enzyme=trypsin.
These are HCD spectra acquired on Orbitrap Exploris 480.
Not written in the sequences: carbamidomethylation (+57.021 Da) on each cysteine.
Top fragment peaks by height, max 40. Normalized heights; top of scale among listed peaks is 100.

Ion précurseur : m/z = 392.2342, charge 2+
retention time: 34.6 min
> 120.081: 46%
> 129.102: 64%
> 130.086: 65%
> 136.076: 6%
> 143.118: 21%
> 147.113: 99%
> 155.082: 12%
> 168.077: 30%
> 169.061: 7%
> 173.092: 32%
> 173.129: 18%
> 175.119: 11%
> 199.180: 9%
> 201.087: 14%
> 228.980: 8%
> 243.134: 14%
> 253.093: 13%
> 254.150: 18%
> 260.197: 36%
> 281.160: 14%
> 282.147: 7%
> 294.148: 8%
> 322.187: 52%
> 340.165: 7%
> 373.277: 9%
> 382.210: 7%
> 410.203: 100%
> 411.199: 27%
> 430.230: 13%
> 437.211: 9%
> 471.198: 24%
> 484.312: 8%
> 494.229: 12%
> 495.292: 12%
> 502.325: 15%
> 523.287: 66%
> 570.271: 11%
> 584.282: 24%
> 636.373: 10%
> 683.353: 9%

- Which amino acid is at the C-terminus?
  Lysine [K].

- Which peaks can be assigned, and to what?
    147.11 y1 +K
  260.20 y2 +L
  373.28 y3 +I
  502.33 y4 +E
  169.06 b2 +(pyro)-QG
  282.15 b3 +I
  129.10 y1-H2O
  130.09 y1-NH3
  484.31 y4-H2O
  254.15 a3

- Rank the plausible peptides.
  (pyro)-QGIEILK (almost certain, 98%)

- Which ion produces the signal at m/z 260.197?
  m/z 260.197 is due to y2, that is, the last 2 residues (LK), charge 1+.